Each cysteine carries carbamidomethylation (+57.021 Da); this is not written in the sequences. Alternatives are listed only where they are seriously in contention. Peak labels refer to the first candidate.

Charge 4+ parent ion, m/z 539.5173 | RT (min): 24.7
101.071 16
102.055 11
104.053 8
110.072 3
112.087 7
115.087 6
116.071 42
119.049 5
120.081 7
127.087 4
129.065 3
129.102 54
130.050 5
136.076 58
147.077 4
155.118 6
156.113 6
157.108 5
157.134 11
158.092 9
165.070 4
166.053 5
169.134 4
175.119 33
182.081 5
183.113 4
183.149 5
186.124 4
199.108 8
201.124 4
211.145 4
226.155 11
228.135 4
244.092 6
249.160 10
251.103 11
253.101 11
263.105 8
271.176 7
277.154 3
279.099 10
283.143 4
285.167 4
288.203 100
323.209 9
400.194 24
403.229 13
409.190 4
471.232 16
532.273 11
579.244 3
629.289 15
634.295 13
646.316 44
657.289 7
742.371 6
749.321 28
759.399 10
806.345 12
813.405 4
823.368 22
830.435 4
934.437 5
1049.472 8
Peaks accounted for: {"y1": 175.12, "y2": 288.20, "y3": 403.23, "y4": 532.27, "y5": 646.32, "y6": 759.40, "y7": 830.44, "b2": 285.17, "b3": 400.19, "b4": 471.23, "b5": 634.30, "b6": 749.32, "b7": 806.35, "b8": 934.44, "b9": 1049.47, "y1-H2O": 157.11, "y1-NH3": 158.09, "y2-NH3": 271.18, "y5-NH3": 629.29, "y6-NH3": 742.37, "y7-NH3": 813.41, "int(GK)": 186.12, "int(LN)": 228.14, "int(QD)": 244.09, "int(YI-CO)": 249.16, "int(YD-CO)": 251.10, "int(YI)": 277.15, "int(YD)": 279.10, "imm. Q": 101.07, "imm. E": 102.06, "imm. R-NH3": 112.09, "imm. Y": 136.08}
Peptide candidates: {"RQDAYDGKDYIALNEDLR": 0.99}
Elemental formula: C92H143N27O33 | Calculated mass: 2154.0342 Da | Intensity explained: 64% | Protein: HLA class I histocompatibility antigen, A alpha chain (HLA-A, P04439) | Observed mass: 2154.040 Da

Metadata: The specimen is from Homo sapiens. The sample: strain: EBV-transformed B-lymphoblastoid cell line; material: cells; medium: RPMI with 10% fetal calf serum; extract: HLA-DQ bound peptides, anti-DQ affinity purification and acid elution; method: nano-LC C18, Q Exactive data-dependent acquisition, positive mode. Peptide fragmentation: HCD.